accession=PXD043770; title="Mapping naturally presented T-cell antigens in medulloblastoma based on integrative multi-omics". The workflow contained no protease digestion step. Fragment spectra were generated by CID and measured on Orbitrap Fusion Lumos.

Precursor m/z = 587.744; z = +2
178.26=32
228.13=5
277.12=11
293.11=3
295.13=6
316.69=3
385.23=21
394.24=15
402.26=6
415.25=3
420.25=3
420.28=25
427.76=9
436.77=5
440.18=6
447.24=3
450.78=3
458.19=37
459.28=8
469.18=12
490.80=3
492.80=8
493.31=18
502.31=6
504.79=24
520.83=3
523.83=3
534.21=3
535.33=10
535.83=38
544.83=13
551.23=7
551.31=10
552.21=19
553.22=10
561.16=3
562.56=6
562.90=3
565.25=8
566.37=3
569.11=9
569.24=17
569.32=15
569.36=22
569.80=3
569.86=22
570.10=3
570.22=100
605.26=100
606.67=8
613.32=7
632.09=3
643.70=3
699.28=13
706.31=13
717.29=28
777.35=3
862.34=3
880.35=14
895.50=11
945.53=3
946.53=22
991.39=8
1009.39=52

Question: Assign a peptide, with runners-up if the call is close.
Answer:
  SYM[Oxidation]ATFYEF, 99%

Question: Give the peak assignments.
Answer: y2 at 295.13; y3 at 458.19; y4 at 605.26; y5 at 706.31; y6 at 777.35; b4 at 469.18; b5 at 570.22; b6 at 717.29; b7 at 880.35; b8 at 1009.39; y2-H2O at 277.12; y3-H2O at 440.18; b5-H2O at 552.21; b6-H2O at 699.28; b7-H2O at 862.34; b8-H2O at 991.39; internal YE at 293.11

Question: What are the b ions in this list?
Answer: b4, b5, b6, b7 and b8.

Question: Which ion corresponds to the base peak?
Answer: That peak, m/z 570.22, is b5: the first 5 residues (SYMAT), charge 1+.